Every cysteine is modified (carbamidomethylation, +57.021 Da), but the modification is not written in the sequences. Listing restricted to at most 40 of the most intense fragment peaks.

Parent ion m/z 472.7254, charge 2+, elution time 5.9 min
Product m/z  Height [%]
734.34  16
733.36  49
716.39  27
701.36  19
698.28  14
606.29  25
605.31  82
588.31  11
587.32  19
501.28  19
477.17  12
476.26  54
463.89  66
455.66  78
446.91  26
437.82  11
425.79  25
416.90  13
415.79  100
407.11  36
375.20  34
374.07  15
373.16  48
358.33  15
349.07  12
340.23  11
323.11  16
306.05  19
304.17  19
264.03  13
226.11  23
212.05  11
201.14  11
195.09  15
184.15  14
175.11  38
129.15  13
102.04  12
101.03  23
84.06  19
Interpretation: NPQETAER
Posterior probability: 99%
Modified residues: none
Formula: C37H61N13O16
Monoisotopic mass: 943.4359 Da
Cleavages seen: 7 of 7
Source protein: Probable arginine--tRNA ligase, mitochondrial (RARS2, Q5T160)
Position in protein: 419-426
Order not shown by the fragments: none
Peak annotations: 175.11 -> y1, 304.17 -> y2, 375.20 -> y3, 476.26 -> y4, 605.31 -> y5, 733.36 -> y6, 415.79 -> y7^2, 212.05 -> b2, 340.23 -> b3, 587.32 -> y5-H2O, 195.09 -> b2-NH3, 323.11 -> b3-NH3, 184.15 -> a2, 463.89 -> precursor-H2O^2, 477.17 -> y4 13C, 606.29 -> y5 13C, 734.34 -> y6 13C

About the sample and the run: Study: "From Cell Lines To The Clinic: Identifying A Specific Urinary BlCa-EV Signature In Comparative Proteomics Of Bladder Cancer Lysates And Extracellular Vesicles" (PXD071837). The sample was sourced from Homo sapiens. The proteins underwent trypsin digestion. The fragmentation method was HCD, and the measurements were made on Orbitrap Eclipse. The fragment scans are low resolution (about ±0.5 m/z).